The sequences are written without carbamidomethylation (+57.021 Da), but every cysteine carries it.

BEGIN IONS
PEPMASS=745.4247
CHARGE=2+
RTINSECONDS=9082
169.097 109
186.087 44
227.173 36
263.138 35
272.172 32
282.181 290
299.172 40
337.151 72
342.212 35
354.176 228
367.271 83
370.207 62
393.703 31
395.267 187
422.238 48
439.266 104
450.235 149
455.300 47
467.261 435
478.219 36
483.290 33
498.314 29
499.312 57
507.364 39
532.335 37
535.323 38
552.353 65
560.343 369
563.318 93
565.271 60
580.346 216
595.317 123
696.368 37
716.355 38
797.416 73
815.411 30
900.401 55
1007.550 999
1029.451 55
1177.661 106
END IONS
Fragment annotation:
272.172 y2
595.317 y5
696.368 y6
797.416 y7
1007.550 y9
1177.661 y11
370.207 b4
483.290 b5
580.346 b6
563.318 b6-NH3
342.212 a4
455.300 a5
552.353 a6
299.172 QGL internal
Potential peptides:
- IAQGLPLTTPPEPR - confident, 99%
Modified residues: none
Formula: C67H112N18O20
Monoisotopic mass: 1488.8300 Da
Mass error: +3.2 ppm
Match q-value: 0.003
Precursor neutral mass: 1488.835 Da

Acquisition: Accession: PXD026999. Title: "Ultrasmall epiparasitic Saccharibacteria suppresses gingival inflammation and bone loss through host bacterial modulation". Biological source: Schaalia odontolytica. Experimental condition: material: cell wall; medium: brain heart infusion (BHI) broth; time: 24 h growth; extract: mutanolysin-released cell wall proteins. The peptides result from digestion with trypsin. The mass spectrometer used for acquisition was Orbitrap Fusion.